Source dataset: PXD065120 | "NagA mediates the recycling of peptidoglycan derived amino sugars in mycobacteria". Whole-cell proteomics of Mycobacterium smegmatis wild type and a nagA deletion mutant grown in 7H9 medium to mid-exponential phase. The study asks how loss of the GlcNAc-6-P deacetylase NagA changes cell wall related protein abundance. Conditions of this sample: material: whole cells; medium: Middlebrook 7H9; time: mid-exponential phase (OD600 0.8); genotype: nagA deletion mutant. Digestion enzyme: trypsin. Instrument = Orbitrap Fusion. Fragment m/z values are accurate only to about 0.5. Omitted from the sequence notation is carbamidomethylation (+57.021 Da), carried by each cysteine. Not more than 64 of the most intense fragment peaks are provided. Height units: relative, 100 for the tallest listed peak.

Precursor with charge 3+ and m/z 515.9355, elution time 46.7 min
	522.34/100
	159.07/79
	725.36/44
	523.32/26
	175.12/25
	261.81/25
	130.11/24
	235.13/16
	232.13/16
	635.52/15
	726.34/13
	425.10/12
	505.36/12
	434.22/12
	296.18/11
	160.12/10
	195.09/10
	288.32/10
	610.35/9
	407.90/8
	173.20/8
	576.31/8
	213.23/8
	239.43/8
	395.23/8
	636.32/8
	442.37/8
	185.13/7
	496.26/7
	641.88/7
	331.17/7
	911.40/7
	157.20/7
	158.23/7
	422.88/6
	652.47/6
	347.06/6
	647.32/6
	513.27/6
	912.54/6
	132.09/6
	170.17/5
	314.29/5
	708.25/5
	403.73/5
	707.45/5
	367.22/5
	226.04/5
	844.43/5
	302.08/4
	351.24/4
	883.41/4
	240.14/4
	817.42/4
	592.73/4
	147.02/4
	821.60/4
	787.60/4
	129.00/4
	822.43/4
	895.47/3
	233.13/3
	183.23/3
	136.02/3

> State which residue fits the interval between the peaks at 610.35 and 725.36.
The spacing comes out at 115.01. That corresponds to aspartate (D), residue mass 115.03.

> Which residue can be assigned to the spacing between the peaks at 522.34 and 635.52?
The gap amounts to 113.18; the matching residue is leucine or isoleucine (L/I) at residue mass 113.08.

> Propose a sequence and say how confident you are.
* HGTVTNDWLPHLR (almost certain, 99%)

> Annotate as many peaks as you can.
175.12 -> y(1) +R; 288.32 -> y(2) +L; 522.34 -> y(4) +PH; 261.81 -> y(4)^2; 635.52 -> y(5) +L; 821.60 -> y(6) +W; 576.31 -> y(9)^2 +TND; 195.09 -> b(2) +HG; 296.18 -> b(3) +T; 395.23 -> b(4) +V; 496.26 -> b(5) +T; 610.35 -> b(6) +N; 725.36 -> b(7) +D; 911.40 -> b(8) +W; 505.36 -> y(4)-NH3; 159.07 -> imm W; 523.32 -> y(4) iso1; 726.34 -> b(7) iso1